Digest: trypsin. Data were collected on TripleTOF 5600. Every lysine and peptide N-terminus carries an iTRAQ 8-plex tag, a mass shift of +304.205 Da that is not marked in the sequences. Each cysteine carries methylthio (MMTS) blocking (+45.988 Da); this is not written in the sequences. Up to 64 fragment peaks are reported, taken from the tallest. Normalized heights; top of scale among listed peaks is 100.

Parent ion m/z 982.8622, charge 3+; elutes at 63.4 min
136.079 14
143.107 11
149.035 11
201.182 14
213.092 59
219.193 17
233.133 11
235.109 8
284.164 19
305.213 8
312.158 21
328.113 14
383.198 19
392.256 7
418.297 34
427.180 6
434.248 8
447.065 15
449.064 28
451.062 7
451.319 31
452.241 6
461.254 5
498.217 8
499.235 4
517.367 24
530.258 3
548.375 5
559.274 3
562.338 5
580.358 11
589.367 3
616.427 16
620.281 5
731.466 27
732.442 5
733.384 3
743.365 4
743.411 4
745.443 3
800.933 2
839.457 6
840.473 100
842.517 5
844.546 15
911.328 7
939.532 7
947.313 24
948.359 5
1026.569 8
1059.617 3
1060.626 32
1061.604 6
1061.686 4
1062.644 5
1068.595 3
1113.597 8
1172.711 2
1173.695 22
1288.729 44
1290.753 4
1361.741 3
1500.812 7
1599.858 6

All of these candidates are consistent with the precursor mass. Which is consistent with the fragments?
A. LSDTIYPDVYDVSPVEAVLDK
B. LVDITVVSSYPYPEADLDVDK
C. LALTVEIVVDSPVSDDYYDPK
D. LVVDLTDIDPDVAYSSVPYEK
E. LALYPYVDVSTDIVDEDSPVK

Answer D: LVVDLTDIDPDVAYSSVPYEK.

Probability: 99%
Fragment matches: 235.109 internal AY, 305.213 intact tag, 328.113 internal DPD, 418.297 b1+, 427.180 internal DPDV, 451.319 y1+, 517.367 b2+, 580.358 y2+, 616.427 b3+, 731.466 b4+, 743.411 y3+, 840.473 y4+, 844.546 b5+, 939.532 y5+, 1026.569 y6+, 1060.626 b7+, 1113.597 y7+, 1173.695 b8+, 1288.729 b9+, 1500.812 b11+, 1599.858 b12+